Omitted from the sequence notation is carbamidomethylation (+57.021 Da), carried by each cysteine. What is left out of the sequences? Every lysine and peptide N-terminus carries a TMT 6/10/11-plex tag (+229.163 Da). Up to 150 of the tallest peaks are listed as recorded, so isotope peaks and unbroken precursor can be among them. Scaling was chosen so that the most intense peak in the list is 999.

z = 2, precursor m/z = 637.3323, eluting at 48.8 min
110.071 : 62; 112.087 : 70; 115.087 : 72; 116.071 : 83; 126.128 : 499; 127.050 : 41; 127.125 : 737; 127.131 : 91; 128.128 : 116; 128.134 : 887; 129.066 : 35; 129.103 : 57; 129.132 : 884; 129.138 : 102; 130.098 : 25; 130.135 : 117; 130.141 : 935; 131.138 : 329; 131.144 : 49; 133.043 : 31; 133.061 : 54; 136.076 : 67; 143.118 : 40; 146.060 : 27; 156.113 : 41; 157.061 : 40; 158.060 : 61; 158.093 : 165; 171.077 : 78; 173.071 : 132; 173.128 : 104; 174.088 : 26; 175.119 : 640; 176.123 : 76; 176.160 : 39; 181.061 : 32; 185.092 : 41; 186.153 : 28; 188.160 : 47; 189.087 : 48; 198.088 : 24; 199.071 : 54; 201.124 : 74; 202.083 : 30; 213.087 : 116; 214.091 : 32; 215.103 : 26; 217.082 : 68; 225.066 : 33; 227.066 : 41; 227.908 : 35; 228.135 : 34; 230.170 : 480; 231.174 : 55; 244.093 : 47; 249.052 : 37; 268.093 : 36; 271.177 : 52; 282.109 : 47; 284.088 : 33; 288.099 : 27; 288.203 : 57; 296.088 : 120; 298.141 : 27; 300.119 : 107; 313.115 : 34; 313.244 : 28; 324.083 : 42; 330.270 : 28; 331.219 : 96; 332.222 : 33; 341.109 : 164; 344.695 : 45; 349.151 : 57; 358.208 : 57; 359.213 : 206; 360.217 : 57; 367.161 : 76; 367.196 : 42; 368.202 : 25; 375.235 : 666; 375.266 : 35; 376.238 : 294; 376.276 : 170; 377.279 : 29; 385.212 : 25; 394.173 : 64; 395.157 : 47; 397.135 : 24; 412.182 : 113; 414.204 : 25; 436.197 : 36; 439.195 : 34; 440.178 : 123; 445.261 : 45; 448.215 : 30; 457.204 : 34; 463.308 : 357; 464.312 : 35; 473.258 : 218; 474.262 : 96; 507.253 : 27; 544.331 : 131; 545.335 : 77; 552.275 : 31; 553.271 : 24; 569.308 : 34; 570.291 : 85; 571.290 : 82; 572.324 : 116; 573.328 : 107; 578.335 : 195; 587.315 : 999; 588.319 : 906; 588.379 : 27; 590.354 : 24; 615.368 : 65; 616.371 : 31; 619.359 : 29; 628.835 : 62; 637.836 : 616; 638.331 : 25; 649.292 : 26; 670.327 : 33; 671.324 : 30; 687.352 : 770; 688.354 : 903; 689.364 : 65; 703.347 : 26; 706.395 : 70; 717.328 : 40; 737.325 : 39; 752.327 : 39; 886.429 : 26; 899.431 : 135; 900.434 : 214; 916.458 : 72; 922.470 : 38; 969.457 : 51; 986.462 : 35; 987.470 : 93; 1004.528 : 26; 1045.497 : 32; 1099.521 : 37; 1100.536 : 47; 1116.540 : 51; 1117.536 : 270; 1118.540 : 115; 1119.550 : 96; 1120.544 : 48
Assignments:
175.12: y1
288.20: y2
375.24: y3
587.32: y5
359.21: b1
473.26: b2
572.32: b3
687.35: b4
899.43: b6
986.46: b7
158.09: y1-NH3
271.18: y2-NH3
358.21: y3-NH3
569.31: y5-H2O
570.29: y5-NH3
670.33: b4-NH3
331.22: a1
445.26: a2
544.33: a3
173.13: SL-CO internal
185.09: DP-CO internal
201.12: SL internal
213.09: DP internal
215.10: VD internal
282.11: PDS-H2O internal
300.12: PDS internal
112.09: Imm-R-NH3
230.17: intact tag
126.13: reporter
127.13: reporter
127.13: reporter
128.13: reporter
128.13: reporter
129.13: reporter
129.14: reporter
130.14: reporter
130.14: reporter
131.14: reporter
131.14: reporter
176.12: y1 13C
214.09: DP internal 13C
231.17: intact tag 13C
332.22: a1 13C
360.22: b1 13C
376.24: y3 13C
474.26: b2 13C
545.34: a3 13C
Sequences that fit:
* ENVDPDSLR (confidence 99%)
Calculated mass: 1272.6513 Da | Error: -1.0 ppm | Explained intensity: 57% | Residues the ladder does not order: P5-D6

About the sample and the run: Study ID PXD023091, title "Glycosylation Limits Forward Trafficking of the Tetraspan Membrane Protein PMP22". Taxon: Homo sapiens. The study asks how N-glycosylation and ER quality control factors limit plasma membrane trafficking of PMP22 and its Charcot-Marie-Tooth disease variants. Myc-tagged wild type, glycosylation-deficient N41Q and unstable L16P PMP22 were expressed in HEK293 cells and co-immunoprecipitated with anti-myc beads; interacting proteins were quantified by TMT 6-plex against mock (untagged) controls. Sample conditions: strain: HEK293; material: cell lysate; treatment: anti-myc co-immunoprecipitation (PMP22 bait); extract: anti-myc immunoprecipitate; method: TMT 6-plex, MudPIT LC-MS/MS. The peptides result from digestion with trypsin. MS/MS fragmentation: HCD.